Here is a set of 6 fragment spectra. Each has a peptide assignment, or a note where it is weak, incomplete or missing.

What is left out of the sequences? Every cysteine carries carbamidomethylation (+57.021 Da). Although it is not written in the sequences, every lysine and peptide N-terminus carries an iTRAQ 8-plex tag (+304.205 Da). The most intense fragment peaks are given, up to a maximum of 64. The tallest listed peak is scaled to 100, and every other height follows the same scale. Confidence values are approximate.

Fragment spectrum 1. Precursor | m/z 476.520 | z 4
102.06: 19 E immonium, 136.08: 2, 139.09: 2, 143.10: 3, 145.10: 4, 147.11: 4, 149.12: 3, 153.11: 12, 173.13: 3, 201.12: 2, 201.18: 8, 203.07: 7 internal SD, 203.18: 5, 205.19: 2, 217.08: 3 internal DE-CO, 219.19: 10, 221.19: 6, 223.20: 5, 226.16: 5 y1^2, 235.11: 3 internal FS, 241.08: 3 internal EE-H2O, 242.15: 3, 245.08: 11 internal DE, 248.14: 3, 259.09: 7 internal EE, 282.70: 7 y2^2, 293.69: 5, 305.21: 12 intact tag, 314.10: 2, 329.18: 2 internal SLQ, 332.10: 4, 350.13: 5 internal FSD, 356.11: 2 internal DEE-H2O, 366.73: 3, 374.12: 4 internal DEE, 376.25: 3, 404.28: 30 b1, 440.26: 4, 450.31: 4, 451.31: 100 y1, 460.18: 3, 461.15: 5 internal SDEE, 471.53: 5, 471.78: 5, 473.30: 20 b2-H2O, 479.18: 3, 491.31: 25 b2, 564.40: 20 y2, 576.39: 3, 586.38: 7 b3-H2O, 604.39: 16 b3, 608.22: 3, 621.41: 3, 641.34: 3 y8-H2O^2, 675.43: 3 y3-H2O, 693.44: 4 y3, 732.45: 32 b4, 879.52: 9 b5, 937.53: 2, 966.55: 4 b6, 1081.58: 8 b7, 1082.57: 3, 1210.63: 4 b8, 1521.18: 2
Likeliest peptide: VSLQFSDEEIK
Confidence: almost certain, 99%
Also possible: none
Matched intensity: 74%
Protein: ABC transporter domain-containing protein (PHATRDRAFT_27838, B7G0T6)
Neutral mass: 1902.051 Da

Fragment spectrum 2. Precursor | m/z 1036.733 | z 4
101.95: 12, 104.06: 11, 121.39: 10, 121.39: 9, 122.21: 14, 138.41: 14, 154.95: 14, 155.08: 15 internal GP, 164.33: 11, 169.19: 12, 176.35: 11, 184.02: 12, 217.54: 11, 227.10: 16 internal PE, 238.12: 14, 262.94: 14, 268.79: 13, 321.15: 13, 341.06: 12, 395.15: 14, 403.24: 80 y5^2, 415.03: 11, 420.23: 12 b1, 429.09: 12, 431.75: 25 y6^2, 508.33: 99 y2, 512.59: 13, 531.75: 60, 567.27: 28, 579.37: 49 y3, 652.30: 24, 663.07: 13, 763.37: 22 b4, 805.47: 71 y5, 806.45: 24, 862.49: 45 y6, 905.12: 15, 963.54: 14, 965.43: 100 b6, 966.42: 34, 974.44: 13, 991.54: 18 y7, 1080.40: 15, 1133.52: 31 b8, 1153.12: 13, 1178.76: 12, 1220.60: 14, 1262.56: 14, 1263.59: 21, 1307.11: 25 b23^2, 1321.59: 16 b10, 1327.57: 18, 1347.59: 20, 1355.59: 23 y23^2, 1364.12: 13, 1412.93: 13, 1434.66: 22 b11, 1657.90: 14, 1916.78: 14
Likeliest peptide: DIDDSDPASTIGPETTLGHDTVADET(ph)DEGPEAGK
Confidence: less likely, 25%
Also possible: DIDDSDPASTIGPETT(ph)LGHDTVADETDEGPEAGK (less likely, 15%); DIDDSDPASTIGPET(ph)TLGHDTVADETDEGPEAGK (less likely, 15%); DIDDSDPASTIGPETTLGHDT(ph)VADETDEGPEAGK (less likely, 15%)
The fragments leave the site open.
Neutral mass: 4142.903 Da

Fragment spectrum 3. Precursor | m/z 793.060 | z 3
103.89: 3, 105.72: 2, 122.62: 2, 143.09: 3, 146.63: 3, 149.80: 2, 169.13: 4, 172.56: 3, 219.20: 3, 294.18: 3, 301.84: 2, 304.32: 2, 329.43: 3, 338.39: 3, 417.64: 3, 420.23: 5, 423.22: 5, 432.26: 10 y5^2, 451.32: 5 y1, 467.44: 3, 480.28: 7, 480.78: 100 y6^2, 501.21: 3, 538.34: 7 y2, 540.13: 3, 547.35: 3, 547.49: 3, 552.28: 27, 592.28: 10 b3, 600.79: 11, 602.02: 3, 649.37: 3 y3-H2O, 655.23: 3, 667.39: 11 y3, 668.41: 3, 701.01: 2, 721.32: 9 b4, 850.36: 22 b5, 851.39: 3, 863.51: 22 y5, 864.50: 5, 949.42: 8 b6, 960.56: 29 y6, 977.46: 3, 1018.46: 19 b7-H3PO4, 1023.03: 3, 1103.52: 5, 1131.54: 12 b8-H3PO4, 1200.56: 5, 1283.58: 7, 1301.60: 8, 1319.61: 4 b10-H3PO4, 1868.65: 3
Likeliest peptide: DGDEEVS(ph)LSTPPVESK
Confidence: more likely than not, 75%
Also possible: DGDEEVSLST(ph)PPVESK (less likely, 15%); DGDEEVSLS(ph)TPPVESK (less likely, 10%)
The fragments leave the site open.
Protein: Uncharacterized protein (PTTT1_LOCUS33100, A0A8J9S8S4)
Neutral mass: 2376.158 Da

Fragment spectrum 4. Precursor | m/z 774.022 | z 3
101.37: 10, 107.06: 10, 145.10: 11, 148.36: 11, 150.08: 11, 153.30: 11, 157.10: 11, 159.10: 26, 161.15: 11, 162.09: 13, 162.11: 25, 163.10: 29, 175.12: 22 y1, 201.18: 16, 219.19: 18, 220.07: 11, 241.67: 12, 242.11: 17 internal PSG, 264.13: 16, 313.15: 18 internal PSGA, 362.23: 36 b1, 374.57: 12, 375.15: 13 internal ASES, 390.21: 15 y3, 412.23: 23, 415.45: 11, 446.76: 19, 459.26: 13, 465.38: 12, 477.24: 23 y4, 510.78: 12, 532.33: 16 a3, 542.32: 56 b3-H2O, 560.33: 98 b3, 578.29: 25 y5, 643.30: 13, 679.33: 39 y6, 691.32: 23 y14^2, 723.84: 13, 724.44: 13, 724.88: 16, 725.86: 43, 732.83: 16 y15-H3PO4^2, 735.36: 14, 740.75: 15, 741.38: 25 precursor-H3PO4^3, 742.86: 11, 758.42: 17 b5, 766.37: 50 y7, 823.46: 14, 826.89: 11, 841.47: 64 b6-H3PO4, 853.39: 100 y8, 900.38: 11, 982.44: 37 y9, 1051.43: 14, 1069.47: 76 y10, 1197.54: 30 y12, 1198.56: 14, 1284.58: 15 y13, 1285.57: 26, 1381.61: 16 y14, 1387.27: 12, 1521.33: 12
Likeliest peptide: GPTPTT(ph)PSGASESSTTSSQR
Confidence: highly likely, 95%
Also possible: none
Matched intensity: 58%
Protein: Uncharacterized protein (PTTT1_LOCUS33967, A0A8J9X5G6)
Neutral mass: 2319.044 Da

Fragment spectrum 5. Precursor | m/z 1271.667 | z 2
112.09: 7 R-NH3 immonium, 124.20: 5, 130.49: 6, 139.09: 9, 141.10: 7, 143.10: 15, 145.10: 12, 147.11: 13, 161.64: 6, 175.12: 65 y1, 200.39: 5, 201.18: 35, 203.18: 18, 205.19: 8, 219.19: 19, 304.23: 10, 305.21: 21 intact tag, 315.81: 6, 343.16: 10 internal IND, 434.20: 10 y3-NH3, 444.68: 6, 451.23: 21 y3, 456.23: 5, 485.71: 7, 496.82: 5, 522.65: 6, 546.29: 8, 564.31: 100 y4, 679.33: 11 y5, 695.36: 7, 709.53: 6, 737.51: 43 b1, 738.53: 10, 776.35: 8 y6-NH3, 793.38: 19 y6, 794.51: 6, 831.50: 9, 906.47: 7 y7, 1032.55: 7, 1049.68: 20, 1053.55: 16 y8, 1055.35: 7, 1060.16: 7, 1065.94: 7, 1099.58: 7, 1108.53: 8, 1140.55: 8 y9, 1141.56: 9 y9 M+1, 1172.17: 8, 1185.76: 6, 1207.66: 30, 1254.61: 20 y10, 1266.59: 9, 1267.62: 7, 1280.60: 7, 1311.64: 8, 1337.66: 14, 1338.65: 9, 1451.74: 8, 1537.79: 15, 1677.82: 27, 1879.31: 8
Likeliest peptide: KGM(ox)SIM(ox)NSFINDIFER
Confidence: almost certain, 99%
Also possible: none
Matched intensity: 45%
Protein: Histone H2B (PTTT1_LOCUS53514, A0A8J9X8R4)
Neutral mass: 2541.319 Da

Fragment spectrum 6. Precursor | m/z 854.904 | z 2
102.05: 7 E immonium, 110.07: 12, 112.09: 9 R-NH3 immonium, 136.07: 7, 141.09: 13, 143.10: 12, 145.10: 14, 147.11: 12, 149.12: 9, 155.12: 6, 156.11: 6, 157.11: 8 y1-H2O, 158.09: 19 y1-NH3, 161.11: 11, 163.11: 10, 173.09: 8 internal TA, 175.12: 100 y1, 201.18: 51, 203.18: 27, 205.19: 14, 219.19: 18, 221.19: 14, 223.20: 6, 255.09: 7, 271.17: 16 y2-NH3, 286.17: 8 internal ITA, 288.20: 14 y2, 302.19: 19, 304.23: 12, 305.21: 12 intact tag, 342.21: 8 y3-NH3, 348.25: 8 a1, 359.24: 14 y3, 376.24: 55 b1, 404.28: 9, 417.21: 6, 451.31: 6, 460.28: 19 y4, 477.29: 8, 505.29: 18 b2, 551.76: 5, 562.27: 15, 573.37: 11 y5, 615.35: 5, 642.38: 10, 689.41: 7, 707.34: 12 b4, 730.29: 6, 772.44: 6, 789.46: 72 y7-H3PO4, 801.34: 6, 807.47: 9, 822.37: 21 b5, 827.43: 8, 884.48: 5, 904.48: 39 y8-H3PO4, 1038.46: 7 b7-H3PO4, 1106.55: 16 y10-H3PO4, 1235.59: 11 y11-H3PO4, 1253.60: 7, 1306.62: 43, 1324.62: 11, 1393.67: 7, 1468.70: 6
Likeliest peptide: AESDDFS(ph)ITALR
Confidence: almost certain, 99%
Also possible: none
Matched intensity: 52%
Protein: Oxidation resistance protein 1 (PHATR_33623, B5Y5T7)
Neutral mass: 1707.793 Da

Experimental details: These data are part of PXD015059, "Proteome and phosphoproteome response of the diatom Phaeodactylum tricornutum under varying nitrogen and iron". Material from Phaeodactylum tricornutum was analysed. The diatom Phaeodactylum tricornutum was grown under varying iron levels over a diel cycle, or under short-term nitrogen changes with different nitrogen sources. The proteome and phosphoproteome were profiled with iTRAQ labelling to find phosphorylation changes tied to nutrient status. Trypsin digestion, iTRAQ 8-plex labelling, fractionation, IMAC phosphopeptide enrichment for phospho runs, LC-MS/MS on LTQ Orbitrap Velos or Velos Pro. Proteins were cut into peptides with trypsin. These spectra were measured on LTQ Orbitrap Velos.